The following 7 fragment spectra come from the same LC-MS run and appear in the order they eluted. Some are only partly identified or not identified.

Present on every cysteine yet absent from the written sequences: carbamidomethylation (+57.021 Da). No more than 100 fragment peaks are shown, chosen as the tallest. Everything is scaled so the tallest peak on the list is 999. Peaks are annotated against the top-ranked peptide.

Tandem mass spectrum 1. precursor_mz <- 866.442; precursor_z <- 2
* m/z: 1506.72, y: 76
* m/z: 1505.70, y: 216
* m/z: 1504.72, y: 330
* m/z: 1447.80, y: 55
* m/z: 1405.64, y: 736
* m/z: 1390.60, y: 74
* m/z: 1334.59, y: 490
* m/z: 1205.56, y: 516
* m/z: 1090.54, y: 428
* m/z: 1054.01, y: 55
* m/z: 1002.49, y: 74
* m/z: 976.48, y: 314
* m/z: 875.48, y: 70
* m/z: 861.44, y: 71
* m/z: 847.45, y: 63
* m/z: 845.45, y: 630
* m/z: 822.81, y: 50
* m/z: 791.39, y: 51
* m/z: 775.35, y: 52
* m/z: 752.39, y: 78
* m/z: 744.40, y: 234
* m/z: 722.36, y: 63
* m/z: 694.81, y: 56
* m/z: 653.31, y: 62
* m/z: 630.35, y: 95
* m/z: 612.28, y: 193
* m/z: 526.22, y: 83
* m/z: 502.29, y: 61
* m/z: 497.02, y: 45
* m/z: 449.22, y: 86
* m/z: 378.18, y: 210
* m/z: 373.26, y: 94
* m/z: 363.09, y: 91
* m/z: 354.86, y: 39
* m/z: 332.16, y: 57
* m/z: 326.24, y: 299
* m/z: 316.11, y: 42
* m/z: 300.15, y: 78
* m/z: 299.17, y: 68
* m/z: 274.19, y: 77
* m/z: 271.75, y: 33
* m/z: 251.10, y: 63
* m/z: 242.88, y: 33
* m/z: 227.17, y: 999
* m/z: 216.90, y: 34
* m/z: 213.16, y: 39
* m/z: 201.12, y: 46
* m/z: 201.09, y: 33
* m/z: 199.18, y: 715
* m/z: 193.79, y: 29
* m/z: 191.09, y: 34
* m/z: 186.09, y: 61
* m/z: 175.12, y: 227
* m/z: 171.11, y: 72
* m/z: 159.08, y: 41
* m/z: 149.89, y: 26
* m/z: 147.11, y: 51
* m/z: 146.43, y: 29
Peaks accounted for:
m/z 171.11: int(VA)
m/z 175.12: y1
m/z 199.18: a2
m/z 201.09: int(AE)
m/z 213.16: int(LV)
m/z 227.17: b2
m/z 274.19: y2
m/z 300.15: int(VAE)
m/z 316.11: int(AED)
m/z 326.24: b3
m/z 373.26: y3
m/z 502.29: y4
m/z 630.35: y5
m/z 694.81: y12-NH3++
m/z 744.40: y6
m/z 845.45: y7
m/z 976.48: y8
m/z 1090.54: y9
m/z 1205.56: y10
m/z 1334.59: y11
m/z 1405.64: y12
m/z 1504.72: y13
Match: ILVAEDNMTNQEVVR via the M+1 peak (99%)
Molecular formula: C72H123N21O26S | Calculated monoisotopic mass: 1729.8669 Da | Intensity explained: 73% | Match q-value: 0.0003

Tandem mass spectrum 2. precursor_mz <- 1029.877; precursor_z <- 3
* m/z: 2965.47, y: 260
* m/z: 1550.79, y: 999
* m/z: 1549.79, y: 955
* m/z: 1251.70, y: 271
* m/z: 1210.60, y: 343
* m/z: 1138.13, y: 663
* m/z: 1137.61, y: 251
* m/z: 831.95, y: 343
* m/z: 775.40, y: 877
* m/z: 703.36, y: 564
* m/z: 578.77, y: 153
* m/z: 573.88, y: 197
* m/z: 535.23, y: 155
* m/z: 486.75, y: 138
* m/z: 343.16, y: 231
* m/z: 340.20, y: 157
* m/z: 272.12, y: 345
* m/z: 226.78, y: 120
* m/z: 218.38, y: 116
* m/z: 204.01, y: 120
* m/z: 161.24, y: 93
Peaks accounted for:
m/z 272.12: b3
m/z 340.20: int(PNK)
m/z 343.16: b4
m/z 703.36: y7
m/z 775.40: y15++
m/z 831.95: y16++
m/z 1137.61: y22++
m/z 1210.60: y12
m/z 1549.79: y15
m/z 1550.79: y15 M+1
Match: AAEADQQVTNLALVIPNKPHSSVPVGSSEK via the M+1 peak (60%)

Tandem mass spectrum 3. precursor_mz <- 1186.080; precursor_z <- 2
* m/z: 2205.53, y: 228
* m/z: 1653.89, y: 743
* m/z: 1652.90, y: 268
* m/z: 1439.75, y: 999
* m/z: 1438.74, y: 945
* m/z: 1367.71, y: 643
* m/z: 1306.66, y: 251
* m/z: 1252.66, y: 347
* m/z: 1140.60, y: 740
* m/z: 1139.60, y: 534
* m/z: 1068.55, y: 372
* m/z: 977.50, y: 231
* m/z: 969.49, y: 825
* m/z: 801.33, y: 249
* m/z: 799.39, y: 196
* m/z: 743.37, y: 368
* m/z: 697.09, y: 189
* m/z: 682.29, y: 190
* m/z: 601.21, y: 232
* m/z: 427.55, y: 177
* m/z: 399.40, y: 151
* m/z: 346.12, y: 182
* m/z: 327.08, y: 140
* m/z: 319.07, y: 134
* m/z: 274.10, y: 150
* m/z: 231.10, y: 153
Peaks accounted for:
m/z 231.10: int(ET)
m/z 274.10: b3
m/z 346.12: int(TED)
m/z 601.21: b6-H2O
m/z 799.39: y6
m/z 969.49: y8
m/z 1068.55: y9
m/z 1139.60: y10
m/z 1140.60: y10 M+1
m/z 1367.71: y12
m/z 1438.74: y13
m/z 1439.75: y13 M+1
Match: SGETEDVTIADLAVGLNCHQIK via the M+1 peak (90%)
Molecular formula: C99H164N28O37S | Calculated monoisotopic mass: 2369.1533 Da | Intensity explained: 62% | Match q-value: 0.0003

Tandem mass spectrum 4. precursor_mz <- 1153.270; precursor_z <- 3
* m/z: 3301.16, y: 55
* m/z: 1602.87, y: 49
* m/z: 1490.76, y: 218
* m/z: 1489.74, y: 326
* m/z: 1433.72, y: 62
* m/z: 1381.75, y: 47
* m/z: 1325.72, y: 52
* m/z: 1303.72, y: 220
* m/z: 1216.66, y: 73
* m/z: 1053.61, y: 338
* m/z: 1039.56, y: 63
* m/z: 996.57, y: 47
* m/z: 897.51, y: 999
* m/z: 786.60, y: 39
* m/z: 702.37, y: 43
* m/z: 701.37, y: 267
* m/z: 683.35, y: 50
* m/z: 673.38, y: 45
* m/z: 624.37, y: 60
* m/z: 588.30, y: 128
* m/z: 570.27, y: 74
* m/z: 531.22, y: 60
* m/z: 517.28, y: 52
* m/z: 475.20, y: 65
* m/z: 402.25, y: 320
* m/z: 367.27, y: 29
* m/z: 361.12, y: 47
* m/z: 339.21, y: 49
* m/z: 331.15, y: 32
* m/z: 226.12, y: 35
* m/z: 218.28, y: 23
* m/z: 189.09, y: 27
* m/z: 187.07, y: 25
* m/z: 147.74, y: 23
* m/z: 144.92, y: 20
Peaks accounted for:
m/z 187.07: int(GE)
m/z 226.12: int(PQ)
m/z 331.15: int(GLC)
m/z 339.21: int(PQL)
m/z 361.12: int(CAE)
m/z 402.25: y4
m/z 517.28: y5
m/z 624.37: int(PQLTAI)
m/z 683.35: b7-H2O
m/z 701.37: b7
m/z 897.51: y9
m/z 996.57: y10
m/z 1039.56: b10
m/z 1053.61: y11
m/z 1216.66: y12
m/z 1303.72: y13
m/z 1381.75: b14
m/z 1489.74: y15
m/z 1602.87: y16
Match: IITGCGVPQLTAIGLCAEIGESYGVPVIADGGIR via the M+1 peak (90%)
Molecular formula: C151H250N40O48S2 | Calculated monoisotopic mass: 3455.7793 Da | Intensity explained: 76% | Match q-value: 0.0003

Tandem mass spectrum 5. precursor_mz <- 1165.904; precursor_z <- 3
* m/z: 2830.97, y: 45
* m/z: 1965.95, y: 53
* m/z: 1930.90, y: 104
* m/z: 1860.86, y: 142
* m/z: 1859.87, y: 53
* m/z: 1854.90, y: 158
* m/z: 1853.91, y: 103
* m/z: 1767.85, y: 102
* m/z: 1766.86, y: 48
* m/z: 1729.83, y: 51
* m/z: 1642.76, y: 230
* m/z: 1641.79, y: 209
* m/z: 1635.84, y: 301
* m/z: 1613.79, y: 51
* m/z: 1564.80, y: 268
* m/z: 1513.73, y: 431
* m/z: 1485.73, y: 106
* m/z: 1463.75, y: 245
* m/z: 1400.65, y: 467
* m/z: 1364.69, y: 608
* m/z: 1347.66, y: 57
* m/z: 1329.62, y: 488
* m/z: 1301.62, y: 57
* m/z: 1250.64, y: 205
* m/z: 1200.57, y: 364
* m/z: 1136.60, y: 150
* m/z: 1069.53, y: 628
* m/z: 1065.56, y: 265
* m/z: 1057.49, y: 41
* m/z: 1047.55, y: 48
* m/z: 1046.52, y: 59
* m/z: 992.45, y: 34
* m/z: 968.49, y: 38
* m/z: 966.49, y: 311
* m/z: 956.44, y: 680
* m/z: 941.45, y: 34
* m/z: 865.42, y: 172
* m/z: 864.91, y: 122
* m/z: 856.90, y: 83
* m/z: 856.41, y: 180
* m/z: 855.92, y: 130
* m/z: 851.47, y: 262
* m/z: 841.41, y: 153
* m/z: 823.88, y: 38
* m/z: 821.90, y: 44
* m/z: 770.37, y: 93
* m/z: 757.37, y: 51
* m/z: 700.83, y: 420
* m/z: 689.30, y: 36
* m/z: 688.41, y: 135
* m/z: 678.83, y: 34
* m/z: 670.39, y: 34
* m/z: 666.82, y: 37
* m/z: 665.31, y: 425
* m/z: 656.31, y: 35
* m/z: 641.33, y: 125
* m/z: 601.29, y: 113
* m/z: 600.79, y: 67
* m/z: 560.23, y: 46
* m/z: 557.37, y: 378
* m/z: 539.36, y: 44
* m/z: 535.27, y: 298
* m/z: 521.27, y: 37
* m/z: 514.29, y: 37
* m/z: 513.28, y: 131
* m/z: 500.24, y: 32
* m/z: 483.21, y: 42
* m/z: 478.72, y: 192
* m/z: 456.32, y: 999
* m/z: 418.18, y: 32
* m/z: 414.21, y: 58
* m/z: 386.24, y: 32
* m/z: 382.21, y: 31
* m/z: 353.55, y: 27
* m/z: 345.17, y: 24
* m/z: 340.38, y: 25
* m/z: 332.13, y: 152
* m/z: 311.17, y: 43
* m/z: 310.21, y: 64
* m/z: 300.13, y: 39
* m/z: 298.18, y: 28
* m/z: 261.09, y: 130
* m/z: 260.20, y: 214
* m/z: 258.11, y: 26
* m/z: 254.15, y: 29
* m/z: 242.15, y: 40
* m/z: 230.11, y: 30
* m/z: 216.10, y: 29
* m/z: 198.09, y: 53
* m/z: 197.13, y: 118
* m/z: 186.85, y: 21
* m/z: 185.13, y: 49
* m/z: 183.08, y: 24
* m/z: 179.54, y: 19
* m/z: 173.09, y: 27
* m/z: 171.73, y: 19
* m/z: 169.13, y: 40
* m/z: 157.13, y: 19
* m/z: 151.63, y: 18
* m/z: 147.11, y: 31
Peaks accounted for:
m/z 147.11: y1
m/z 157.13: int(AL-CO)
m/z 169.13: int(PV-CO)
m/z 173.09: int(AT)
m/z 185.13: int(AL)
m/z 197.13: int(PV)
m/z 198.09: int(QS-H2O)
m/z 216.10: int(QS)
m/z 230.11: int(QE-CO)
m/z 242.15: int(LQ)
m/z 258.11: int(QE)
m/z 260.20: y2
m/z 261.09: int(ME)
m/z 298.18: int(TPV)
m/z 300.13: int(NNA)
m/z 310.21: int(PVL)
m/z 332.13: int(MEA)
m/z 414.21: b3
m/z 418.18: int(QSMA)
m/z 456.32: y4
m/z 478.72: b8++
m/z 513.28: b4
m/z 535.27: b9++
m/z 539.36: y5-H2O
m/z 557.37: y5
m/z 600.79: b10++
m/z 601.29: b10++ M+1
m/z 641.33: b5
m/z 665.31: b11++
m/z 670.39: y6-H2O
m/z 688.41: y6
m/z 700.83: b12++
m/z 757.37: b13++
m/z 770.37: b6
m/z 841.41: b7
m/z 851.47: y7
m/z 864.91: b15++
m/z 956.44: b8
m/z 966.49: y8
m/z 1047.55: y9-H2O
m/z 1057.49: b19-NH3++
m/z 1065.56: y9
m/z 1069.53: b9
m/z 1136.60: y10
m/z 1200.57: b10
m/z 1250.64: y11
m/z 1301.62: a11
m/z 1329.62: b11
m/z 1347.66: y12-NH3
m/z 1364.69: y12
m/z 1400.65: b12
m/z 1463.75: y13
m/z 1485.73: a13
m/z 1513.73: b13
m/z 1564.80: y14
m/z 1613.79: a14
m/z 1635.84: y15
m/z 1641.79: b14
m/z 1766.86: y16
m/z 1853.91: y17
m/z 1859.87: b16
m/z 1860.86: b16 M+1
m/z 1930.90: b17
Match: RQEVQEADIMEALQSMATVNNAVDYMTPVLK via the M+1 peak (99%)
Molecular formula: C148H244N40O51S3 | Calculated monoisotopic mass: 3493.6891 Da | Intensity explained: 85% | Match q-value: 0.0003

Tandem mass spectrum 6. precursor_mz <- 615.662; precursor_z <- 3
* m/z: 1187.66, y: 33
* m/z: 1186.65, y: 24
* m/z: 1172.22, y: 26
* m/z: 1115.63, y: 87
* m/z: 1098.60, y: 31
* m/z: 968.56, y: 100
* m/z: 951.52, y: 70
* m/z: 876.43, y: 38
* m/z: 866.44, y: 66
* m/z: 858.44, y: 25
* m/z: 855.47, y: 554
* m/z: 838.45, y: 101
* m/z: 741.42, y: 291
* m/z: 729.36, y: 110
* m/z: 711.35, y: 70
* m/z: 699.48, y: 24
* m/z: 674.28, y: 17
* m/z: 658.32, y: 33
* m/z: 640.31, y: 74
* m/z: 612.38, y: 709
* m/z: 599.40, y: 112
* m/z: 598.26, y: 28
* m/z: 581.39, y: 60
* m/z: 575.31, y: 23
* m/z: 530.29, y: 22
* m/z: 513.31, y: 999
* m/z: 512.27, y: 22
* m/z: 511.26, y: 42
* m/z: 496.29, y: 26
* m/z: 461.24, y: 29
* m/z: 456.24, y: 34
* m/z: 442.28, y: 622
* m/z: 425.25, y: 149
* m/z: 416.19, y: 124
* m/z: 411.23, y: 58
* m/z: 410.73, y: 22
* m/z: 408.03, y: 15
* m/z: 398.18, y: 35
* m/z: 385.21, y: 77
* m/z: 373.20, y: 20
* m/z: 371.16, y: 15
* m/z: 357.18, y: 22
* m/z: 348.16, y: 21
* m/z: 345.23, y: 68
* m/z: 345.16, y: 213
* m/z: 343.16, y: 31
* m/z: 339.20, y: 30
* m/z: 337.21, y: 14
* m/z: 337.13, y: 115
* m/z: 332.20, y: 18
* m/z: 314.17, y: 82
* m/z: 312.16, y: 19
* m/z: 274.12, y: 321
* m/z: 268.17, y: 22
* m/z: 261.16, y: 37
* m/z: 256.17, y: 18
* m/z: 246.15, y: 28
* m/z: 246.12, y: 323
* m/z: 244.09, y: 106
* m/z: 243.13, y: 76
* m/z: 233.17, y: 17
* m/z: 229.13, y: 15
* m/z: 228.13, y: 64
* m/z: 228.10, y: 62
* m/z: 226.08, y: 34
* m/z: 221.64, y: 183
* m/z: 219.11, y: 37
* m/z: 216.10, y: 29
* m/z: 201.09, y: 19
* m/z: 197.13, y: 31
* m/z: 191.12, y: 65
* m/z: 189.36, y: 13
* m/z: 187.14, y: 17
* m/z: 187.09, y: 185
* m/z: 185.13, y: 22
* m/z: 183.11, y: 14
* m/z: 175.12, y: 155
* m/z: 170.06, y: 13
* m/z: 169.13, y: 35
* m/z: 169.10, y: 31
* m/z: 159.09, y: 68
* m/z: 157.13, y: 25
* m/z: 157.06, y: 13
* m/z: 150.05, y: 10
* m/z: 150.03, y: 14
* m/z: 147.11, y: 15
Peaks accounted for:
m/z 157.13: int(AL-CO)
m/z 159.09: W immonium
m/z 169.10: int(AP)
m/z 169.13: int(PV-CO)
m/z 175.12: y1
m/z 185.13: int(AL)
m/z 191.12: int(AF-CO)
m/z 197.13: int(PV)
m/z 201.09: int(EA)
m/z 216.10: int(NE-CO)
m/z 219.11: int(AF)
m/z 221.64: y4++
m/z 226.08: int(NE-H2O)
m/z 228.13: int(LN)
m/z 229.13: y2-NH3
m/z 233.17: int(FL-CO)
m/z 243.13: int(LE)
m/z 244.09: int(NE)
m/z 246.12: a2
m/z 256.17: int(AAL)
m/z 261.16: int(FL)
m/z 268.17: int(VAP)
m/z 274.12: b2
m/z 314.17: int(ALE)
m/z 332.20: int(AFL)
m/z 339.20: int(APVA)
m/z 343.16: int(NEV)
m/z 345.16: b3
m/z 345.23: y3
m/z 348.16: int(EAF)
m/z 357.18: int(LNE)
m/z 385.21: int(AALE)
m/z 398.18: b4-H2O
m/z 416.19: b4
m/z 425.25: y4-NH3
m/z 442.28: y4
m/z 456.24: int(LNEV)
m/z 461.24: int(LEAF)
m/z 496.29: y5-NH3
m/z 511.26: b5-H2O
m/z 513.31: y5
m/z 612.38: y6
m/z 640.31: b6-H2O
m/z 658.32: b6
m/z 711.35: b7-H2O
m/z 729.36: b7
m/z 741.42: y7
m/z 838.45: y8-NH3
m/z 855.47: y8
m/z 876.43: b8
m/z 951.52: y9-NH3
m/z 968.56: y9
m/z 1098.60: y10-NH3
m/z 1115.63: y10
m/z 1186.65: y11
m/z 1187.66: y11 M+1
Match: SWAALEAFLNEVAPVAR via the M+1 peak (99%)
Molecular formula: C85H130N22O24 | Calculated monoisotopic mass: 1842.9628 Da | Intensity explained: 86% | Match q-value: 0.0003

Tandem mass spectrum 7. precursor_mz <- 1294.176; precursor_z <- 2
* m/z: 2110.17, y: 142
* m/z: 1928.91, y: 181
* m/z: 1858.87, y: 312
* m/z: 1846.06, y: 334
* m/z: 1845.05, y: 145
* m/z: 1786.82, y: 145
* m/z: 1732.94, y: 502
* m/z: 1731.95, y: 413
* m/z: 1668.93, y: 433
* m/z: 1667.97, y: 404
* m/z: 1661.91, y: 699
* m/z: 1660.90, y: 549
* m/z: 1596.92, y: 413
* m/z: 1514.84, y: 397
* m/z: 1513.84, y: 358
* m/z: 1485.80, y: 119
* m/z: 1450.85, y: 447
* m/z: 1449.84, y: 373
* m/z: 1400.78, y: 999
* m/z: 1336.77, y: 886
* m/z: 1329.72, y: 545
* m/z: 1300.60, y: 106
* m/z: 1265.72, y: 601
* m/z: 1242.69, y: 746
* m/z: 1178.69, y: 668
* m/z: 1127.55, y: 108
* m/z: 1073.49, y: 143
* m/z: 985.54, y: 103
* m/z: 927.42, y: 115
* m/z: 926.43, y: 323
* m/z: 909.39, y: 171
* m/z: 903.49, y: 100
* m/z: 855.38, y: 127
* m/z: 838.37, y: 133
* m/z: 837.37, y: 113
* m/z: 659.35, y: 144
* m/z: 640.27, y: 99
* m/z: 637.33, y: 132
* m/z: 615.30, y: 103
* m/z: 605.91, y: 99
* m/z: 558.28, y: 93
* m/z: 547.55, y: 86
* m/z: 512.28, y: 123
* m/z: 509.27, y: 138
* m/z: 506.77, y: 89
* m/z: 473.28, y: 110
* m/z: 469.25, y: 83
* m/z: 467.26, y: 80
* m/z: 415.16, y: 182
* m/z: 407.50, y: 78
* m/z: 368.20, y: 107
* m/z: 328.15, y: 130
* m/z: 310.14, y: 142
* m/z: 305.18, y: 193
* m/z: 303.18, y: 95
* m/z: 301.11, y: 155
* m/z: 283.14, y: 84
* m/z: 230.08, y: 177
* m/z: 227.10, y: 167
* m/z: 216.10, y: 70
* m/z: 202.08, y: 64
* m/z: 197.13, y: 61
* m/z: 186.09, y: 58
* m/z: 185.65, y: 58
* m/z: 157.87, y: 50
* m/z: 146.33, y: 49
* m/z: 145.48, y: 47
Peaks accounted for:
m/z 202.08: a2
m/z 230.08: b2
m/z 283.14: int(ANP)
m/z 301.11: b3
m/z 303.18: y3
m/z 310.14: int(PET-H2O)
m/z 328.15: int(PET)
m/z 415.16: b4
m/z 473.28: y5
m/z 837.37: b8-H2O
m/z 838.37: b8-NH3
m/z 855.38: b8
m/z 903.49: y9
m/z 909.39: b9-NH3
m/z 926.43: b9
m/z 1073.49: b10
m/z 1178.69: y12-CH4SO
m/z 1242.69: y12
m/z 1265.72: y13-CH4SO
m/z 1329.72: y13
m/z 1336.77: y14-CH4SO
m/z 1400.78: y14
m/z 1449.84: y15-CH4SO
m/z 1450.85: y15-CH4SO M+1
m/z 1513.84: y15
m/z 1514.84: y15 M+1
m/z 1660.90: y16
m/z 1661.91: y16 M+1
m/z 1731.95: y17
m/z 1845.05: y18
m/z 1846.06: y18 M+1
Match: NDANPETLAFIASPEIVM(ox)ALGLAGR via the M+1 peak (90%)
Molecular formula: C113H184N30O37S | Calculated monoisotopic mass: 2585.3159 Da | Intensity explained: 66% | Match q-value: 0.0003

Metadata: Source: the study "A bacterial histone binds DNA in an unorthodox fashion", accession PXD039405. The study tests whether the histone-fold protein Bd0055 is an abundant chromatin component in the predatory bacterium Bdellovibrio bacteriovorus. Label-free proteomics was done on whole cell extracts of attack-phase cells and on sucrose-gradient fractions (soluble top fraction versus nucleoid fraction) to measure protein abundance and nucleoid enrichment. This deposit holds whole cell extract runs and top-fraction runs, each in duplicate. Protease used: trypsin. Ion dissociation was performed by HCD.